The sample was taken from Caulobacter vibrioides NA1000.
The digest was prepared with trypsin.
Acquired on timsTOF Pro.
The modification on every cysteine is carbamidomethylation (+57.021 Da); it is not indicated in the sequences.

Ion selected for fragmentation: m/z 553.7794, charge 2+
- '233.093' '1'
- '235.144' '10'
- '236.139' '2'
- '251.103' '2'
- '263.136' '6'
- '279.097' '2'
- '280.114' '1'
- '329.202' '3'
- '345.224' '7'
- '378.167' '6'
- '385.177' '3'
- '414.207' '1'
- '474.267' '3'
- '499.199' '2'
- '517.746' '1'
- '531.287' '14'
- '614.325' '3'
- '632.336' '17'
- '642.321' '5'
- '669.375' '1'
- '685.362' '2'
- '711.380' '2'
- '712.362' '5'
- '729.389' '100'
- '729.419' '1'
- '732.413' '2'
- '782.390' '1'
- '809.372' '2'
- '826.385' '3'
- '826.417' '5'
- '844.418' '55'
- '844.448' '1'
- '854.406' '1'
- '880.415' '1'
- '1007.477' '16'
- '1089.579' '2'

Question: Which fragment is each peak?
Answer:
a2: 235.144
int. YD-28: 251.103
b2: 263.136
int. YD: 279.097
y3: 345.224
b3: 378.167
y4: 474.267
y5: 531.287
y6-18: 614.325
y6: 632.336
y7-18: 711.380
y7-17: 712.362
y7: 729.389
y8: 844.418
y9: 1007.477

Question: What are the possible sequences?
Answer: {"VYDPTGEGIR": "99%"}

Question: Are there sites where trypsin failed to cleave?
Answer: No, none.